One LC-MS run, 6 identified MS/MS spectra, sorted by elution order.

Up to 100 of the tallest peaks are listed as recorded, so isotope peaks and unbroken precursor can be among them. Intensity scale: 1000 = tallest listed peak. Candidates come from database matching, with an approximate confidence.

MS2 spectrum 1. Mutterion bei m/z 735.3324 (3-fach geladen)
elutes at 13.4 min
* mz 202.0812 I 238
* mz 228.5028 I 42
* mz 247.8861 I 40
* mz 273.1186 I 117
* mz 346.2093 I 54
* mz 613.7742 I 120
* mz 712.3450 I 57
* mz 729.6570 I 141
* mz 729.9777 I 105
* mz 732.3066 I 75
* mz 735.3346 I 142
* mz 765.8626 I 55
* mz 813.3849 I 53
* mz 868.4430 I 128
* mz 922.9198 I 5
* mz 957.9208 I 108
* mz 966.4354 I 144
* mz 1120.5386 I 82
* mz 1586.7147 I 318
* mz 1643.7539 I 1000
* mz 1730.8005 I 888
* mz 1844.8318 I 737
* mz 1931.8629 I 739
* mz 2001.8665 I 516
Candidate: SNASNSGGGGTGHHDGVSHAAAAGK
Match confidence: 90%
Mods: none
Mass error: +0.1 ppm
Order taken from the database: S1-N2, G7-H13, H14-A21, A22-K25
Fragment assignments: 202.08 = b2; 273.12 = b3; 346.21 = y4; 729.66 = precursor-NH3^3; 735.33 = precursor^3; 813.38 = y19-H2O^2; 922.92 = y21^2; 957.92 = y22-NH3^2; 966.44 = y22^2; 1120.54 = y12; 1643.75 = y19; 1730.80 = y20; 1844.83 = y21; 1931.86 = y22

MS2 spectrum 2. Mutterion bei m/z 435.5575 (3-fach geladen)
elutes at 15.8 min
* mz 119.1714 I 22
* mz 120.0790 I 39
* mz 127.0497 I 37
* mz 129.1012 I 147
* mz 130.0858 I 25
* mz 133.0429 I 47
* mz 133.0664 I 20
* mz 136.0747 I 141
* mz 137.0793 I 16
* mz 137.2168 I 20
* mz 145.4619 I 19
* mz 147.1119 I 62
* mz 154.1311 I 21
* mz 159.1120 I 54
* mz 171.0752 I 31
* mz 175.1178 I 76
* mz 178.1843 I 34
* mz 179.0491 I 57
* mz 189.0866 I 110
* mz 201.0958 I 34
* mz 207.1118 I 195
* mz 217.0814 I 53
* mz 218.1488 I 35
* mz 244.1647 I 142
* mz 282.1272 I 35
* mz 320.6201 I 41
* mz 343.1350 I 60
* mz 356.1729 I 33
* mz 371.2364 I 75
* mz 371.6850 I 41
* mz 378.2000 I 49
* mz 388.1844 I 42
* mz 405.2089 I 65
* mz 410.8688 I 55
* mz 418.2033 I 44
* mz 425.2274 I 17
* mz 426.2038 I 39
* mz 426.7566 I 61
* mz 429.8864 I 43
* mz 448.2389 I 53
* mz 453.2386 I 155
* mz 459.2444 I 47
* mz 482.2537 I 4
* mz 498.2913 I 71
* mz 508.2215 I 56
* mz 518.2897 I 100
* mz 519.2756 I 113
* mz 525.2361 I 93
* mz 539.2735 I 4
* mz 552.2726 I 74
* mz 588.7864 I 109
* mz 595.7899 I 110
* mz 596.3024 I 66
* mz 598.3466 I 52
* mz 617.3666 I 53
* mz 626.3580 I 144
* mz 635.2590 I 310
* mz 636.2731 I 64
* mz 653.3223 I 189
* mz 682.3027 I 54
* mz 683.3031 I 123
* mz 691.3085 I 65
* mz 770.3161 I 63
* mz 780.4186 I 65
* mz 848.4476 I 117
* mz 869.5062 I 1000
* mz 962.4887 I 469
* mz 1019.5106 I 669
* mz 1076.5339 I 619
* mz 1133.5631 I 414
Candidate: KDGSHYVINGSK
Match confidence: 90%
Mods: none
Mass error: -1.1 ppm
Order taken from the database: D2-S4, N9-S11
Fragment assignments: 129.10 = y1-H2O; 130.09 = y1-NH3; 136.07 = immonium Y; 137.08 = immonium Y+i; 147.11 = y1; 388.18 = b4; 405.21 = y4; 429.89 = precursor-NH3^3; 459.24 = y8^2; 508.22 = b5-NH3; 518.29 = y5; 525.24 = b5; 588.79 = y11^2; 617.37 = y6; 780.42 = y7

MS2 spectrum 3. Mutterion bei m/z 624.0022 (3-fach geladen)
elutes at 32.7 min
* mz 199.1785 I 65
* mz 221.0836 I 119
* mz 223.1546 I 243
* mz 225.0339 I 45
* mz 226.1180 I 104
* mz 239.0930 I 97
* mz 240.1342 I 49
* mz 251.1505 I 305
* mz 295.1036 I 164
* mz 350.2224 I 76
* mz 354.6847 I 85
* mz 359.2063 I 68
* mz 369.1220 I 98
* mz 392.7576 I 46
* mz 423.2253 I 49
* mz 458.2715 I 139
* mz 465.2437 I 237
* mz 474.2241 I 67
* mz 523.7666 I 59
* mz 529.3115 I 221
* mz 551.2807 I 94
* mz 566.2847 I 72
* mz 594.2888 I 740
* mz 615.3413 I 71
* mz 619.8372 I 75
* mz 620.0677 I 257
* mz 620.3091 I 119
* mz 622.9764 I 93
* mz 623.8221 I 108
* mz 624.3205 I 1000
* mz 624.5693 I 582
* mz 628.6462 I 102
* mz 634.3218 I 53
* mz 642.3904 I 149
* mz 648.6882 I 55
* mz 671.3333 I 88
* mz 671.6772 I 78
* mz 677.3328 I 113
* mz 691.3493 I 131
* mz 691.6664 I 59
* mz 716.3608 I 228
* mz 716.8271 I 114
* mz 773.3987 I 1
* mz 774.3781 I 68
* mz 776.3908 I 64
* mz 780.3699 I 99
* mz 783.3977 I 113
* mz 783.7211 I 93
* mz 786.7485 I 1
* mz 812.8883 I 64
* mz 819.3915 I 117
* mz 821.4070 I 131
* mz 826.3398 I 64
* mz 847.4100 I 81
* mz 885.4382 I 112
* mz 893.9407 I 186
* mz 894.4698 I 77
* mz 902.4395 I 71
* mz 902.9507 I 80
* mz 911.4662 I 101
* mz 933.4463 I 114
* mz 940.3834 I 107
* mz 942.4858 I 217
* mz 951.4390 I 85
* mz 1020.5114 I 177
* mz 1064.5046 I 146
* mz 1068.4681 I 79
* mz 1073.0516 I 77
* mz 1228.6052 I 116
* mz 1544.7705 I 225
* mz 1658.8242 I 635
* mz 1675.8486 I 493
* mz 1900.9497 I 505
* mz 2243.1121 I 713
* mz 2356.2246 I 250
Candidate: KPQEVITDSTEIAVSPR
Match confidence: 90%
Mods: none
Mass error: +0.2 ppm
Order taken from the database: K1-D8, S9-E11, S15-R17
Fragment assignments: 359.21 = y3; 458.27 = y4; 465.24 = b4-H2O; 529.31 = y5; 642.39 = y6; 894.47 = b8-NH3; 911.47 = b8; 942.49 = y9-NH3; 1228.61 = b11

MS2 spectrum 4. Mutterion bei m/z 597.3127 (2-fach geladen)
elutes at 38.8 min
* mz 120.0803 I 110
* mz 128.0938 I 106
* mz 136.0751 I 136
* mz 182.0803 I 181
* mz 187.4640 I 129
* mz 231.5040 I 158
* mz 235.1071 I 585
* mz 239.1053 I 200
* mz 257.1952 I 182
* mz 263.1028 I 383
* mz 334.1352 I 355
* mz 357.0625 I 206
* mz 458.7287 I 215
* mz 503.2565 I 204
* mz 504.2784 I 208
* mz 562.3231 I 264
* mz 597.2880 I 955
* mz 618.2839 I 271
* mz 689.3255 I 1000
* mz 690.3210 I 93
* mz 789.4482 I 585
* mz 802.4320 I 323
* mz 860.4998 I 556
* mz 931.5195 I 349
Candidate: DFAAGGISAAVSK
Match confidence: 90%
Mods: none
Mass error: +1.7 ppm
Order taken from the database: D1-F2, G5-I7, S8-K13
Fragment assignments: 120.08 = immonium F; 235.11 = a2; 263.10 = b2; 334.14 = b3; 562.32 = y6; 789.45 = y9; 860.50 = y10; 931.52 = y11

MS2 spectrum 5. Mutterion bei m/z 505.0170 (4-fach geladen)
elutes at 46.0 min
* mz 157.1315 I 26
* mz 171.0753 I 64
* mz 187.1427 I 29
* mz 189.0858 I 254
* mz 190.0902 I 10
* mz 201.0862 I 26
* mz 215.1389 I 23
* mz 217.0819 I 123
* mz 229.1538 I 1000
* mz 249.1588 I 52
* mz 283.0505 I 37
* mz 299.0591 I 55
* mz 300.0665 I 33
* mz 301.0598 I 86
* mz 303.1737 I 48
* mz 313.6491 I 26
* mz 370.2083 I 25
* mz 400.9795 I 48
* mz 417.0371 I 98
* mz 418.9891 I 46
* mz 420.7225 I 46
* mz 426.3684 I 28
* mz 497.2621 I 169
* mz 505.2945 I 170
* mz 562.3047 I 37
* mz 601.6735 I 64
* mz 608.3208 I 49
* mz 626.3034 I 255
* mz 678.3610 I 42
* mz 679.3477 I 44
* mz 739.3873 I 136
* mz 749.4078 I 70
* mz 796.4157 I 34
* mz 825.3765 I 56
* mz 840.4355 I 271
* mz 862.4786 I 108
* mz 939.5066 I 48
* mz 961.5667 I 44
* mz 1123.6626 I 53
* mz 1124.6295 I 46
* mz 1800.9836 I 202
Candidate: SEAEINHIALVTLEGHQR
Match confidence: 90%
Mods: none
Mass error: +0.0 ppm
Order taken from the database: S1-E2, A3-L10, G15-H16, Q17-R18
Fragment assignments: 189.09 = a2; 190.09 = a2+i; 201.09 = int(EA); 215.14 = int(TL); 217.08 = b2; 303.17 = y2; 313.65 = y5^2; 420.72 = y7^2; 497.26 = y4; 626.30 = y5; 739.39 = y6; 840.44 = y7; 939.51 = y8; 1800.98 = y16

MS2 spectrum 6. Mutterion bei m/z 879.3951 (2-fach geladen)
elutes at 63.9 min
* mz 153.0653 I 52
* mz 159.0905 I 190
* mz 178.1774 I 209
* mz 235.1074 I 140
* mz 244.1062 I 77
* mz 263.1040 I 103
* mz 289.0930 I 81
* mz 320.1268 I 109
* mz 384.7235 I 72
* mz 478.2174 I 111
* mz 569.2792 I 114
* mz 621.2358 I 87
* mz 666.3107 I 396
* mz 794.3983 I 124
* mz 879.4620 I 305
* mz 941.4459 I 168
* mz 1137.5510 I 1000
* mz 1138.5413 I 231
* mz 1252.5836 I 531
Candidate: DFGWDPVFQPSGYDK
Match confidence: 90%
Mods: none
Mass error: +1.3 ppm
Order taken from the database: D1-F2, P6-V7, F8-Q9, P10-K15
Fragment assignments: 159.09 = immonium W; 235.11 = a2; 263.10 = b2; 320.13 = b3; 569.28 = y10^2; 621.24 = b5; 666.31 = y6; 941.45 = y8; 1137.55 = y10; 1252.58 = y11

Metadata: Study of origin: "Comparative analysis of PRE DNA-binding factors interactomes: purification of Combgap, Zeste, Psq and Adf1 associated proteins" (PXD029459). Sample from Drosophila melanogaster. Conditions of this sample: strain: S2 cells; material: nuclear extract; extract: immunoprecipitation eluate. enzyme=trypsin. Data acquired on Orbitrap Fusion Lumos.